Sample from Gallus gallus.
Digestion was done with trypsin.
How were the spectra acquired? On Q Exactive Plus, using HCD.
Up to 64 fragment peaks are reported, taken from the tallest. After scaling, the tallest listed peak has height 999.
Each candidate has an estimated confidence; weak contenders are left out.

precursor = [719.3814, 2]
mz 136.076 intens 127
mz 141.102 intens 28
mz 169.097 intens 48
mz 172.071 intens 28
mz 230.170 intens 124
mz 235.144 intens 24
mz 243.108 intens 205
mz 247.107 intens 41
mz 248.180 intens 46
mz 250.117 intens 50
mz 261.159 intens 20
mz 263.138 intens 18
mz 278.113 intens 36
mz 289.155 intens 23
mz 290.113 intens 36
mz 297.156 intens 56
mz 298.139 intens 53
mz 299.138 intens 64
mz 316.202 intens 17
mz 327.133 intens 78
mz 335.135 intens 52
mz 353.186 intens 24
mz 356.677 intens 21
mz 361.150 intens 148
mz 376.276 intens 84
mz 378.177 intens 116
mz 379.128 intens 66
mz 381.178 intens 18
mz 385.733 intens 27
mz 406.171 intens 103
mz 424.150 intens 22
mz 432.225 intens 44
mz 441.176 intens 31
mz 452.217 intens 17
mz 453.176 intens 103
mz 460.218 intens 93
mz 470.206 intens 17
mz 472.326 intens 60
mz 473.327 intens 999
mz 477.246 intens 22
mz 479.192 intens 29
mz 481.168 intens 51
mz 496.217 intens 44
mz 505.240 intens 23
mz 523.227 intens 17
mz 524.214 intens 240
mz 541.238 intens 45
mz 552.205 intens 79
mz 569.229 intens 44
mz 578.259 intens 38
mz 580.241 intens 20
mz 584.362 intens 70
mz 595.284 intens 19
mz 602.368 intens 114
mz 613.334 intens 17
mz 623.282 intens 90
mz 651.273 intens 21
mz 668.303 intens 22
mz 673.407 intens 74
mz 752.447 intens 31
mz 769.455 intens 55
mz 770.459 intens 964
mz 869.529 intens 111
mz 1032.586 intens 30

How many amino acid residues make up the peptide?
It contains 11 residues.

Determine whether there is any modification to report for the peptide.
Yes. To report: a TMT 6/10/11-plex tag on K11.

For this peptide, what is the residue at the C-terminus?
Lysine, written K.

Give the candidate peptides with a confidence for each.
#1 AGNYYVPAEPK[+229.1629] | 99%

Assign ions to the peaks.
y2+ at 473.327, y5+ at 770.459, b3+ at 243.108, imm Y at 136.076, cleaved tag at 230.170, a4+ at 378.177, y3+ at 602.368, y6+ at 869.529, b4+ at 406.171, y1+ at 376.276, b5-NH3+ at 552.205, int(YY) at 327.133, y4+ at 673.407, y3-H2O+ at 584.362, int(YY-CO) at 299.138, int(PAE) at 298.139, int(GNY) at 335.135, int(NY-CO) at 250.117, int(PA) at 169.097, a5+ at 541.238, b5+ at 569.229, int(NY) at 278.113, int(NYY) at 441.176, y5-H2O+ at 752.447, y7+ at 1032.586, int(GN) at 172.071, int(PA-CO) at 141.102, y5++ at 385.733, int(YV-CO) at 235.144, b6+ at 668.303, b6-NH3+ at 651.273, int(YV) at 263.138